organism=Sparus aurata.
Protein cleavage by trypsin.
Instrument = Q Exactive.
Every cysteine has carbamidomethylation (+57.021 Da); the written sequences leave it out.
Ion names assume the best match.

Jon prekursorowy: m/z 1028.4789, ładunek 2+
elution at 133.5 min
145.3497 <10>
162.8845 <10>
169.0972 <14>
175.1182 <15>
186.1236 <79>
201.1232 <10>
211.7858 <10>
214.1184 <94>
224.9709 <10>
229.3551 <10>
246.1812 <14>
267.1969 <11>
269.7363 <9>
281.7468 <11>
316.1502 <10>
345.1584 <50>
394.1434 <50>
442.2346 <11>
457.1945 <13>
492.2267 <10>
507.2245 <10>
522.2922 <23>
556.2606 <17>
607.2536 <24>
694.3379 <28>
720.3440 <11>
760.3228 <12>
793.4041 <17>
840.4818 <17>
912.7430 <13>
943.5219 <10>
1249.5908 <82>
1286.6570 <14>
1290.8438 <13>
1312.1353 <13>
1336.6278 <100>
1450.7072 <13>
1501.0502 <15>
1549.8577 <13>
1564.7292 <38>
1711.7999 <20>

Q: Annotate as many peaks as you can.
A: 186.12 a2, 201.12 int. IS, 214.12 b2, 246.18 y2, 316.15 int. DIS, 345.16 b3, 394.14 int. MFD, 457.19 int. PTEE, 492.23 b4, 507.22 int. MFDI, 522.29 y4, 556.26 int. PTEEV, 607.25 b5, 694.34 y6, 720.34 b6, 793.40 y7, 1249.59 y11, 1336.63 y12, 1564.73 y14, 1711.80 y15

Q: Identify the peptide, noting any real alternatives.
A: NVMFDISPTEEVGDFEVK [99%]

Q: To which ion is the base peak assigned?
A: The peak at m/z 1336.6278 is assigned to y12, which represents the last 12 residues (SPTEEVGDFEVK), charge 1+.

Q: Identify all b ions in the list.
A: b2, b3, b4, b5 and b6.

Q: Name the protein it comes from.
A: IQ motif containing GTPase activating protein 2 (IQGAP2, A0A671TM12), residues 1592 to 1609.